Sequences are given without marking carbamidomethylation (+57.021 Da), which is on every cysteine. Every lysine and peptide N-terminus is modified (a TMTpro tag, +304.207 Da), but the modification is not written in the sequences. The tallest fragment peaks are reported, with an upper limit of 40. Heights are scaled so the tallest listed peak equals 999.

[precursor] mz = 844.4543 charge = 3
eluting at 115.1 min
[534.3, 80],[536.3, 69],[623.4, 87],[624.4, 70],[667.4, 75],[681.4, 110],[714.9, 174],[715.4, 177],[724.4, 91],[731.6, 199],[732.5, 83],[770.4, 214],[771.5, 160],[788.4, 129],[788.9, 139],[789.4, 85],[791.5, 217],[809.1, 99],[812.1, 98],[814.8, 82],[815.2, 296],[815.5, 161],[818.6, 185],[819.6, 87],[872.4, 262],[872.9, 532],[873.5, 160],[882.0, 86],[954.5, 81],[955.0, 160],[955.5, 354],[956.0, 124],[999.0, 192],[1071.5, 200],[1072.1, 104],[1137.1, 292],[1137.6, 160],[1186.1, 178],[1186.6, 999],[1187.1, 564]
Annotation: y5+ 536.3, y6+ 623.4, y7+ 770.4, b4+ 731.6, b5+ 818.6, b10++ 667.4, b12++ 788.4, b14++ 882.0, b15++ 955.0, b19++ 1186.6, b14-H2O++ 872.9, b4+ iso1 732.5, b5+ iso1 819.6
Possible sequences:
1) LLTVSPSDESLESVFSYLVAA, 90%
Mods: only the fixed ones | Formula: C109[13C]7H184N22[15N]2O38 | Monoisotopic mass: 2530.3379 Da | Measured neutral mass: 2530.341 Da

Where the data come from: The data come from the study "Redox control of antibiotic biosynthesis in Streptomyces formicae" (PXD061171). Sample origin: Streptomyces formicae. Recorded for this sample: material: whole-cell biomass; medium: SFM agar; time: 5 days growth. Digest: trypsin. Fragmentation: CID; instrument: Orbitrap Eclipse. Fragment tolerance: 0.5 m/z.